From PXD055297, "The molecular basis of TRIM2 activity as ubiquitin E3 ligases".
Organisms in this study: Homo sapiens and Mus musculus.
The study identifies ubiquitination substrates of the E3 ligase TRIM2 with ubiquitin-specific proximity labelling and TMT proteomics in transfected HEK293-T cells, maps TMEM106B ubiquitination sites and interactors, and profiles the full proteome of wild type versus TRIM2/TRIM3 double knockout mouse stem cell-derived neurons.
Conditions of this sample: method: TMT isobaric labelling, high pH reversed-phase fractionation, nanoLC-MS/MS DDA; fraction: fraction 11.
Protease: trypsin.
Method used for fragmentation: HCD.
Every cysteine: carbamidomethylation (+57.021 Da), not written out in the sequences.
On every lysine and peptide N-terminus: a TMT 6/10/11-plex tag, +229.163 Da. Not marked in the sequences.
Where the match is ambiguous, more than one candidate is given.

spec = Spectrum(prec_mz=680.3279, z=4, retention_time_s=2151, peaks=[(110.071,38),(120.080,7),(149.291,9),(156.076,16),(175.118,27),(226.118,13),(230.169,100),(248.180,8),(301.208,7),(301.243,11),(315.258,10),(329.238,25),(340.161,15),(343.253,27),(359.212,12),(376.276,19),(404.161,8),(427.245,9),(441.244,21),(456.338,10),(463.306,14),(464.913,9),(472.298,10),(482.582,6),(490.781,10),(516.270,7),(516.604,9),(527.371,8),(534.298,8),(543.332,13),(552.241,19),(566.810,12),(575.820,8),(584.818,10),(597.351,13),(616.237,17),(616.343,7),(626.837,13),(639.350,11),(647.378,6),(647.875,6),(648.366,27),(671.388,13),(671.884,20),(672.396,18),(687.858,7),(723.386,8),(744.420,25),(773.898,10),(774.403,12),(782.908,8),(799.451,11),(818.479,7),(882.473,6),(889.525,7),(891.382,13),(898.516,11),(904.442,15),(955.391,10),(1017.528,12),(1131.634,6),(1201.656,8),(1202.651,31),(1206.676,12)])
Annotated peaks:
  156.076 y1
  404.161 y3
  616.237 y5
  955.391 y8
  329.238 b1
  597.351 b4
  744.420 b5
  441.244 b6^2+
  490.781 b7^2+
  534.298 b8^2+
  584.818 b9^2+
  464.913 b11^3+
  782.908 b13^2+
  340.161 y3-CH4SO
  552.241 y5-CH4SO
  575.820 b9-H2O^2+
  687.858 b11-H2O^2+
  723.386 b12-H2O^2+
  773.898 b13-H2O^2+
  774.403 b13-NH3^2+
  301.243 a1
  110.071 immonium H
  120.080 immonium F
  230.169 tag ion
Proposed sequence: VPGNFHVSTHSATAQPQNPDM(+15.99)TH, 99%
Molecular formula: C113[13C]4H177N34[15N]O38S | Error: +0.2 ppm | Intensity explained: 46% | Observed mass: 2717.282 Da